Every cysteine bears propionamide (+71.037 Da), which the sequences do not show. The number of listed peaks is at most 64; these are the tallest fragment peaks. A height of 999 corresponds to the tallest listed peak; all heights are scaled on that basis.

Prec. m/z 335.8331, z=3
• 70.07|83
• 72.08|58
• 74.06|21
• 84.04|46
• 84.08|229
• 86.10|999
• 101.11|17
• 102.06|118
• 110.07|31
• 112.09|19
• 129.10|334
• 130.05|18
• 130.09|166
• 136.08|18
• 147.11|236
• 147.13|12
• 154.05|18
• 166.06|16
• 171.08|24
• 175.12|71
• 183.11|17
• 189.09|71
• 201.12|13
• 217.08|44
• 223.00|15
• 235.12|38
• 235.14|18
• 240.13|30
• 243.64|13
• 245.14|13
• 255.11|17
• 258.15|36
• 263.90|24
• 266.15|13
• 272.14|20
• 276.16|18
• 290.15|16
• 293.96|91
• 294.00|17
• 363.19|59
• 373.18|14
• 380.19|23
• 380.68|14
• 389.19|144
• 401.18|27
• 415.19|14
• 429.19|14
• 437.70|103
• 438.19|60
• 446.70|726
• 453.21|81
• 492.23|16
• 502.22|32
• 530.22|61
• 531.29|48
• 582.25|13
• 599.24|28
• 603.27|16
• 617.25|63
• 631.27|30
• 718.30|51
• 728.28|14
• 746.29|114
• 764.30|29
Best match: LDREESEK (prob. 60%) or DRLEESEK (prob. 35%)
Fragment annotation (first sequence): 74.06: y1++, 84.04: E-H2O immonium, 84.08: K-NH3 immonium, 86.10: L/I immonium, 101.11: K immonium, 102.06: E immonium, 112.09: R-NH3 immonium, 129.10: y1-H2O, 130.09: y1-NH3, 147.11: y1, 189.09: int ES-CO, 201.12: a2, 217.08: int ES, 258.15: y2-H2O, 272.14: int DR, 276.16: y2, 363.19: y3, 380.19: y6-H2O++, 380.68: y6-NH3++, 389.19: y6++, 401.18: int DRE, 415.19: int REE, 437.70: y7-H2O++, 438.19: y7-NH3++, 446.70: y7++, 492.23: y4, 502.22: int REES, 530.22: int DREE, 603.27: y5-H2O

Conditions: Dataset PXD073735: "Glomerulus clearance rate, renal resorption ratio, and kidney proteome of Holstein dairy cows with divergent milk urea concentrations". This sample is of Bos taurus origin. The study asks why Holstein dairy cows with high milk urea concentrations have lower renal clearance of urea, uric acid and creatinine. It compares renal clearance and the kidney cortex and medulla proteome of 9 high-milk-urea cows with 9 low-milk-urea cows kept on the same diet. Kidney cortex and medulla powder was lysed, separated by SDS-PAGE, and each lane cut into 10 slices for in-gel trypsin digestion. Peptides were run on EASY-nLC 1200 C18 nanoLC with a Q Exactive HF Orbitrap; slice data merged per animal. Recorded for this sample: strain: German Holstein; material: kidney cortex and medulla; medium: total mixed ration, 15% crude protein. Cleavage enzyme: trypsin. The data come from Q Exactive HF.